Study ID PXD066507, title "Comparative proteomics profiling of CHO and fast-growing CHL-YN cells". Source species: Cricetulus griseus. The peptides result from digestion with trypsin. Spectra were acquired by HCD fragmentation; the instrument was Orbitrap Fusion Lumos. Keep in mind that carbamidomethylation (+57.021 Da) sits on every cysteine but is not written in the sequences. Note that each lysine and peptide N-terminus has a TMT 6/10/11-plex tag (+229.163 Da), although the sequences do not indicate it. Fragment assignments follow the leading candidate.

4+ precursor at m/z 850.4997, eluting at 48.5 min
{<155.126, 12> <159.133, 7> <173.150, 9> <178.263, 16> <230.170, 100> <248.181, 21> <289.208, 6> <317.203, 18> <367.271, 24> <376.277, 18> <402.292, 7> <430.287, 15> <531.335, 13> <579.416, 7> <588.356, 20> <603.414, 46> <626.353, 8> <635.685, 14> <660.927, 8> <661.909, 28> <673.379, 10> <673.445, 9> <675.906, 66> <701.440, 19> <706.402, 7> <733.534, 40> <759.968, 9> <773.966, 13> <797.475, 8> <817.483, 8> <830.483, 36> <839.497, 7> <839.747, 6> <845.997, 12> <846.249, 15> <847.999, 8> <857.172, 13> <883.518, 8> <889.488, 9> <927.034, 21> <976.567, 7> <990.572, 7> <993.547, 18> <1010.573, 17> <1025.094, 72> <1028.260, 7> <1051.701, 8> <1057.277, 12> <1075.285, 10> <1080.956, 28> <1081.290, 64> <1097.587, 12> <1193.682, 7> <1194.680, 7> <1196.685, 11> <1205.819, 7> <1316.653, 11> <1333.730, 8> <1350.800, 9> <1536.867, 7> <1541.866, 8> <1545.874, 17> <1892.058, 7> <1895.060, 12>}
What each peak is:
376.277 → y1 +K
733.534 → y2 +K
367.271 → y2(2+)
1205.819 → y4 +KD
603.414 → y4(2+)
660.927 → y5(2+) +D
797.475 → y8(2+) +GSE
847.999 → y9(2+) +T
883.518 → y10(2+) +A
927.034 → y11(2+) +S
976.567 → y12(2+) +V
1025.094 → y13(2+) +P
857.172 → y15(3+) +YK
990.572 → y19(3+)
1028.260 → y20(3+) +L
317.203 → b1 +S
430.287 → b2 +L
531.335 → b3 +T
588.356 → b4 +G
701.440 → b5 +I
830.483 → b6 +E
993.547 → b7 +Y
1350.800 → b8 +K
675.906 → b8(2+)
773.966 → b10(2+) +PV
817.483 → b11(2+) +S
1097.587 → b17(2+)
1333.730 → b19(2+) +KD
889.488 → b19(3+)
289.208 → a1
402.292 → a2
673.445 → a5
845.997 → precursor-H2O(4+)
846.249 → precursor-NH3(4+)
230.170 → cleaved tag
Suggested sequence: SLTGIEYKPVSATGSEDKDKK
Confidence: very strong
Molecular formula: C137[13C]20H261N30[15N]5O46 | Theoretical neutral mass: 3397.9683 Da | Error: +0.4 ppm | Intensity explained: 65% | Precursor neutral mass: 3397.970 Da | Stretches of unproven order: G14-E16, K18-D19